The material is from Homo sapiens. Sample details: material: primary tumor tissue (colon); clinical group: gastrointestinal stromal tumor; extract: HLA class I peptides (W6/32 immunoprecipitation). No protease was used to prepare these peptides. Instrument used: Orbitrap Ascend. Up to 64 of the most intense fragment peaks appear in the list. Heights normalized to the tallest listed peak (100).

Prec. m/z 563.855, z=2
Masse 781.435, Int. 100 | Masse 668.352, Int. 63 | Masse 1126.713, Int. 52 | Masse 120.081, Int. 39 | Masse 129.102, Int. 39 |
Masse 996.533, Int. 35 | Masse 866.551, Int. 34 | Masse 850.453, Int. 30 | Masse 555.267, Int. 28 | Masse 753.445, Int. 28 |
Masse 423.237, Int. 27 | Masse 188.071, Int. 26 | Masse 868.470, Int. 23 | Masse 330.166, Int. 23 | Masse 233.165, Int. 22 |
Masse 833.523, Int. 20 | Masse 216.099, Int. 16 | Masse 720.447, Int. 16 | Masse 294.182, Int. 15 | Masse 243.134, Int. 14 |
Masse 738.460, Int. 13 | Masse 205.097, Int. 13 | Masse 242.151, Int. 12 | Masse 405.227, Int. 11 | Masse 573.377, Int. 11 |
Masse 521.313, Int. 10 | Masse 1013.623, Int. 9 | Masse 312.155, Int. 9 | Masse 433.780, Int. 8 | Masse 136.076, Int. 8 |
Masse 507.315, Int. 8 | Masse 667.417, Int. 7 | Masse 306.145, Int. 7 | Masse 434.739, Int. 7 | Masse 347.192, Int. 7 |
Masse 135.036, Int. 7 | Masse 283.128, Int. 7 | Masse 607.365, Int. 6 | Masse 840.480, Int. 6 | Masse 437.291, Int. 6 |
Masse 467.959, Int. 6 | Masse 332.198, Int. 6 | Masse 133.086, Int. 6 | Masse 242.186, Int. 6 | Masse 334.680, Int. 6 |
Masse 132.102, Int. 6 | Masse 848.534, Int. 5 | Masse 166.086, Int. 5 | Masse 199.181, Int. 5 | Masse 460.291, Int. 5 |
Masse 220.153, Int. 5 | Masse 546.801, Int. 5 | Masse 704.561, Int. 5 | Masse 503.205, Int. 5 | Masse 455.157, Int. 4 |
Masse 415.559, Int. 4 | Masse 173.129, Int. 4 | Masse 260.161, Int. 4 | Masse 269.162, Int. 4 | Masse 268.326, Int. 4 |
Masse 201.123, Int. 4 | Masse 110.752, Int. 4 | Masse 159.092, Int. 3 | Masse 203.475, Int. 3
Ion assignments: y1 at 166.086; y2 at 294.182; y5 at 667.417; y6 at 738.460; y7 at 866.551; y7++ at 433.780; y8 at 1013.623; y8++ at 507.315; b4 at 460.291; b5 at 607.365; b6 at 720.447; b7 at 833.523; a2 at 233.165; internal-AFL at 332.198; imm F at 120.081
Assignment: IFKAFLLKF
ID confidence: secure
Alternatives: -
Share of listed intensity explained: 23%; Bonds covered: 8 of 8; Neutral mass: 1125.695 Da